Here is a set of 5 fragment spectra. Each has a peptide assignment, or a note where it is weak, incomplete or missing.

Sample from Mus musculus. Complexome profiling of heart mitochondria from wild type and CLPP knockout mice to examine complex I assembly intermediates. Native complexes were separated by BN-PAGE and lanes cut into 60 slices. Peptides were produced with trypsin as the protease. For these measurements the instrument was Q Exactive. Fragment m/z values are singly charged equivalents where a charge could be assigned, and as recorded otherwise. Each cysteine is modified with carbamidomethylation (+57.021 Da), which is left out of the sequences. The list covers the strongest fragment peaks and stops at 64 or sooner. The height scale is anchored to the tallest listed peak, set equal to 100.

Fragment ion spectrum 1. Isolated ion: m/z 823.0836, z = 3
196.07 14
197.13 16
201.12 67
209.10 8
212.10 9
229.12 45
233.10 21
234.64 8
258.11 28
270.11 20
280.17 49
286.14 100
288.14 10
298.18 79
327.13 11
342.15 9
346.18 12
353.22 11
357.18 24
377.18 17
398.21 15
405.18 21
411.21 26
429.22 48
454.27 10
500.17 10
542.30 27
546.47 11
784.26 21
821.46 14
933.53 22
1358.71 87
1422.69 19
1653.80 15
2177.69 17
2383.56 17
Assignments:
- 454.27: y4
- 229.12: b2 +VE
- 286.14: b3 +G
- 357.18: b4 +A
- 1358.71: y14-64
- 201.12: a2
- 258.11: internal-EGA
- 270.11: internal-PGD
- 280.17: internal-PVT-18
- 298.18: internal-PVT
- 327.13: internal-PGDG
- 346.18: internal-TML
- 405.18: internal-EGAF
- 429.22: internal-PVTM
- 542.30: internal-PVTML
Best candidate: VEGAFPVTMLPGDGVGPELM[+15.9949]HAVK (confidence 55%)

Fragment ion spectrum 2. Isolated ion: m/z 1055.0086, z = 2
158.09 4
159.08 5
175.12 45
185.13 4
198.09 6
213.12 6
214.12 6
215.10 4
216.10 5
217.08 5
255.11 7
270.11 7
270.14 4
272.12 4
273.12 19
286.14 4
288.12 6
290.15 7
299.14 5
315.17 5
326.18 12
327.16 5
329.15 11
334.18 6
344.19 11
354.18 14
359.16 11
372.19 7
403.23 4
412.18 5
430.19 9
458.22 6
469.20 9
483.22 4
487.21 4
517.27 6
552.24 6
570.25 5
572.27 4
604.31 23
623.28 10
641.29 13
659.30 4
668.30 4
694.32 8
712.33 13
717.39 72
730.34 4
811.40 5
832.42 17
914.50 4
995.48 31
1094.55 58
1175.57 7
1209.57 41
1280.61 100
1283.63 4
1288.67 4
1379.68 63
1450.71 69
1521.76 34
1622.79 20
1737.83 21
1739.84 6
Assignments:
- 175.12: y1 +R
- 290.15: y2 +D
- 403.23: y3 +I
- 517.27: y4 +N
- 604.31: y5 +S
- 717.39: y6 +I
- 832.42: y7 +D
- 995.48: y8 +Y
- 1094.55: y9 +V
- 1209.57: y10 +D
- 1280.61: y11 +A
- 1379.68: y12 +V
- 1450.71: y13 +A
- 1521.76: y14 +A
- 1622.79: y15 +T
- 1737.83: y16 +D
- 159.08: b2 +GT
- 216.10: b3 +G
- 273.12: b4 +G
- 372.19: b5 +V
- 487.21: b6 +D
- 659.30: b8 +TA
- 730.34: b9 +A
- 158.09: y1-17
- 198.09: b3-18
- 255.11: b4-18
- 354.18: b5-18
- 469.20: b6-18
- 570.25: b7-18
- 641.29: b8-18
- 712.33: b9-18
- 811.40: b10-18
- 344.19: a5
- 214.12: internal-GGV
- 215.10: internal-VD
- 217.08: internal-DT
- 270.11: internal-DTA-18
- 272.12: internal-GVD
- 286.14: internal-VAD
- 288.12: internal-DTA
- 315.17: internal-ISN
- 329.15: internal-GGVD
- 359.16: internal-DTAA
- 430.19: internal-DISN
Best candidate: GTGGVDTAAVADVYDISNIDR (confidence 99%)

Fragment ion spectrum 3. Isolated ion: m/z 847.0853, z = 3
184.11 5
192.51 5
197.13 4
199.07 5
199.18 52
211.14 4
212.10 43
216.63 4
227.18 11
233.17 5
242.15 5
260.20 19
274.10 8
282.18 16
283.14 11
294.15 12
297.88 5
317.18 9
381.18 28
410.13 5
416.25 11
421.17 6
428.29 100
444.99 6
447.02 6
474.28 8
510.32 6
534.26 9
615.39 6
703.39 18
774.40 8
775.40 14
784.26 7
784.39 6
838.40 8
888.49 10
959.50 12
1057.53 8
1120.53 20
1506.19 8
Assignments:
- 294.15: y2 +M[+15.9949]K
- 381.18: y3 +S
- 838.40: y8
- 1120.53: y11 +PNA
- 227.18: b2 +LI
- 888.49: b9
- 317.18: y3-64
- 416.25: y4-64
- 774.40: y8-64
- 199.18: a2
- 242.15: internal-IGA
- 274.10: internal-SGE
- 283.14: internal-PNA
- 421.17: internal-SGEF
Best candidate: LISGEFIGALAMSEPNAGSDVVSM[+15.9949]K (confidence 90%)

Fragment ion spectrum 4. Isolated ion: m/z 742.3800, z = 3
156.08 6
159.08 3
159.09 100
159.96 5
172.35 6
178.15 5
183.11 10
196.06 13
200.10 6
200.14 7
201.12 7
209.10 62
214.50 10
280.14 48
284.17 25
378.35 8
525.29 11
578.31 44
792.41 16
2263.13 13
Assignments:
- 284.17: y2 +HK
- 209.10: b2 +AH
- 280.14: b3 +A
- 578.31: b6 +VAQ
- 792.41: b8 +VD
- 200.10: internal-AQ
- 159.09: imm W
Best candidate: AHAVAQVDAWQQLQTFFHK (confidence 90%)

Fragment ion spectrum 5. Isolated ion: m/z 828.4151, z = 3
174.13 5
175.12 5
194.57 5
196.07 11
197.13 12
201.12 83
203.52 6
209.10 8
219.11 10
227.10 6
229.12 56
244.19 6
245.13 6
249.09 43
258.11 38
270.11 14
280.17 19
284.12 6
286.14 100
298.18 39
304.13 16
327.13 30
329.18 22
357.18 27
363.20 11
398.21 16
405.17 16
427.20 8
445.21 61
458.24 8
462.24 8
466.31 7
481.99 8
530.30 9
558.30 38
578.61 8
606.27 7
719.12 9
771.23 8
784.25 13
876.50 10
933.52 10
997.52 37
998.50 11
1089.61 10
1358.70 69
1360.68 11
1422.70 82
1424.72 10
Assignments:
- 997.52: y9
- 1422.70: y14
- 229.12: b2 +VE
- 286.14: b3 +G
- 357.18: b4 +A
- 876.50: y8-64
- 462.24: y8-17^2+
- 933.52: y9-64
- 1089.61: y11-64
- 1358.70: y14-64
- 201.12: a2
- 329.18: a4
- 258.11: internal-EGA
- 270.11: internal-PGD
- 280.17: internal-PVT-18
- 284.12: internal-GPE
- 298.18: internal-PVT
- 327.13: internal-PGDG
- 405.17: internal-EGAF
- 445.21: internal-PVTM[+15.9949]
- 558.30: internal-PVTM[+15.9949]L
Best candidate: VEGAFPVTM[+15.9949]LPGDGVGPELM[+15.9949]HAVK (confidence 60%)